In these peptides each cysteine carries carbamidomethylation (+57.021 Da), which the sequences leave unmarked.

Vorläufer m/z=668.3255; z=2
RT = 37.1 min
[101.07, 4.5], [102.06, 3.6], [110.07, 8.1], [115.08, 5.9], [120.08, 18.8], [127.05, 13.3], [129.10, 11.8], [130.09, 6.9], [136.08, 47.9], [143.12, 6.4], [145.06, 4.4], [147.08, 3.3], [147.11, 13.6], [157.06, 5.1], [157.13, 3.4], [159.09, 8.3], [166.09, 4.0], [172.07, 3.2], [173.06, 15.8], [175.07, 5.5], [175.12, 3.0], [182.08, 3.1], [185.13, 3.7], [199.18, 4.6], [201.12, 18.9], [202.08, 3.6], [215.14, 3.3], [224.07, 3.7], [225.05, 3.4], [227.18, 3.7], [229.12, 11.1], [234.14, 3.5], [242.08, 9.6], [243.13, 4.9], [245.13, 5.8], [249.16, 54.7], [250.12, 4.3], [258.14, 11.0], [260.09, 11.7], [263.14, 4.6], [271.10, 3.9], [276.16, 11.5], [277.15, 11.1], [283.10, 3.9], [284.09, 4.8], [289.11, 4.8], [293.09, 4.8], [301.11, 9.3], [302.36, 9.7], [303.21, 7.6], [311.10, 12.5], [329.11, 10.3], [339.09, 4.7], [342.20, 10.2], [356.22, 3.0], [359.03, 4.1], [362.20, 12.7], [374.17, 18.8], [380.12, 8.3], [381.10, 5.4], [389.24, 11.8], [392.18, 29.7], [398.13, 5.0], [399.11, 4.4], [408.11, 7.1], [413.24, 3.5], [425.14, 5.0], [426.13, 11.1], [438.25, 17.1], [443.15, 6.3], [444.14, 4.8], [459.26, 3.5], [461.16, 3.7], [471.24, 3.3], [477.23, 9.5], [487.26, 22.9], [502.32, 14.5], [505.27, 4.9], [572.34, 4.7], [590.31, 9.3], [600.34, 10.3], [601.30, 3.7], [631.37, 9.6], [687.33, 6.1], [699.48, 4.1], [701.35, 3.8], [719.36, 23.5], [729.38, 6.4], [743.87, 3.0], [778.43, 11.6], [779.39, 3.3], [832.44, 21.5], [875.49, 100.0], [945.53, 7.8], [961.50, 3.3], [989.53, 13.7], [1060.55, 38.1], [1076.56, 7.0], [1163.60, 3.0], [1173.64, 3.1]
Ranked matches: {"GDSSNPFELIQ[Deamidated]K": "very strong, 99%"}
Calculated monoisotopic mass: 1334.6354 Da
Precursor mass error: +0.8 ppm
Cleavages seen: 10 of 11
Residues whose order the peaks leave open: G1-D2
Peak assignments:
147.11: y1
276.16: y2
389.24: y3
502.32: y4
631.37: y5
778.43: y6
875.49: y7
438.25: y7^2+
989.53: y8
1076.56: y9
1163.60: y10
173.06: b2
260.09: b3
461.16: b5
129.10: y1-H2O
130.09: y1-NH3
258.14: y2-H2O
242.08: b3-H2O
329.11: b4-H2O
443.15: b5-H2O
444.14: b5-NH3
145.06: a2
271.10: SSN-H2O internal
289.11: SSN internal
356.22: ELI internal
374.17: PFE internal
487.26: PFEL internal
600.34: PFELI internal
729.38: PFELIQ[Deamidated] internal
102.06: immonium E
120.08: immonium F

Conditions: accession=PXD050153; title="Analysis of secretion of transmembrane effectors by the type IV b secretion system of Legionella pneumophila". Species sampled: Legionella pneumophila. enzyme=trypsin. Fragmentation was carried out by HCD, with Q Exactive as the instrument.